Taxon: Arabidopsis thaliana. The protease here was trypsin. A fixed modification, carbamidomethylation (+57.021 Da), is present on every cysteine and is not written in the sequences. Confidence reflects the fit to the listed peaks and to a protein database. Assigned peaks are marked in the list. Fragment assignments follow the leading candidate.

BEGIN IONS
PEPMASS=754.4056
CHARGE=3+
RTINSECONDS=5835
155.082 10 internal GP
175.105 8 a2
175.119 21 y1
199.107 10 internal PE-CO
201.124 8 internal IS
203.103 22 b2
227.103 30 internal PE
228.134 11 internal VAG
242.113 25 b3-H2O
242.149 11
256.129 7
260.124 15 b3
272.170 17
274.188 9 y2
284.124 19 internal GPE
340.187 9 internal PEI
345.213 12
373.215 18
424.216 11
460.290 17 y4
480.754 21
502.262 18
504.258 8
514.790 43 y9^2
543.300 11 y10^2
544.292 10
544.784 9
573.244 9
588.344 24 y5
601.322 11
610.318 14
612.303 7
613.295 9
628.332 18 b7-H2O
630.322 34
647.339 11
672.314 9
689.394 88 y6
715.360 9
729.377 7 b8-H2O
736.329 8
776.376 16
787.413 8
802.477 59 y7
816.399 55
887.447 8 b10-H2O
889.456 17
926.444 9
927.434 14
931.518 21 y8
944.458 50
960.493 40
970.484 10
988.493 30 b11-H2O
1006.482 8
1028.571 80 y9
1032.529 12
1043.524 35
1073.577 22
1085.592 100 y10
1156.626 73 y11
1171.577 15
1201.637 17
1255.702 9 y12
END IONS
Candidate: TTGISSVTTGTVAGPEITQSVVR (confidence 99%)
Chemical formula: C95H165N27O36
Monoisotopic mass: 2260.1911 Da
Share of listed intensity explained: 57%
Peptide ends: one end was not made by the enzyme
Residues whose order the peaks leave open: I4-T11, S20-V21